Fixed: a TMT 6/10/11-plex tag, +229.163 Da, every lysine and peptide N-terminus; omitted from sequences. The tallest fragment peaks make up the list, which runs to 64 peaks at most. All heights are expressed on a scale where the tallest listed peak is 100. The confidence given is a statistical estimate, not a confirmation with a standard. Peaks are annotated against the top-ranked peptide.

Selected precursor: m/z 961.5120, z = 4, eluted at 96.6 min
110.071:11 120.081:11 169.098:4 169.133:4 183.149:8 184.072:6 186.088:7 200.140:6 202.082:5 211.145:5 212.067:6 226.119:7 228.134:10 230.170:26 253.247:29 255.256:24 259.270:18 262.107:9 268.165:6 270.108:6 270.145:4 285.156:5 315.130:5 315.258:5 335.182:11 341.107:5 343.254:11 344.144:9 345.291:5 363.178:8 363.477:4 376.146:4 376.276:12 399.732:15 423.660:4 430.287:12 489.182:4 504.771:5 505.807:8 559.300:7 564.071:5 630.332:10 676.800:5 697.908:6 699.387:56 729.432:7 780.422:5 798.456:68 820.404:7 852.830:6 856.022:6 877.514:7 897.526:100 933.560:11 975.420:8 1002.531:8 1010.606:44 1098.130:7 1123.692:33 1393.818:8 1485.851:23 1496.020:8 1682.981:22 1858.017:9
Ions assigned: 110.071 [immonium H], 120.081 [immonium F], 169.098 [internal-PA], 183.149 [internal-IP-CO], 184.072 [internal-SN-H2O], 186.088 [internal-NA], 200.140 [internal-NL-CO], 202.082 [internal-SN], 211.145 [internal-IP], 226.119 [internal-PAG], 228.134 [internal-NL], 230.170 [cleaved tag], 268.165 [internal-PVA], 270.108 [internal-PGD], 285.156 [internal-GIN], 315.130 [internal-NAE], 315.258 [a1], 343.254 [b1], 363.178 [internal-PAGH], 376.146 [y3], 430.287 [b2], 559.300 [internal-PAGHPV], 699.387 [b5], 798.456 [b6], 897.526 [b7], 933.560 [b17 2+], 1010.606 [b8], 1123.692 [b9], 1485.851 [b13]
Peptide call: LSPGDVVIIPAGHPVAITASSNLNLLGFGINAENNE - 90%
Mass error: -5.9 ppm | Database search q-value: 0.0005 | Protein's organism: Pisum sativum | Order not shown by the fragments: P3-D5, P10-H13, P14-I17, T18-E33, N34-E36

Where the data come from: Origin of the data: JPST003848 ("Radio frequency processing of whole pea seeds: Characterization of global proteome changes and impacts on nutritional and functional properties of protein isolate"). The specimen is from Lathyrus oleraceus subsp. oleraceus. Sample details: material: seed protein isolate. Proteolysis: trypsin. Note that the instrument was Q Exactive.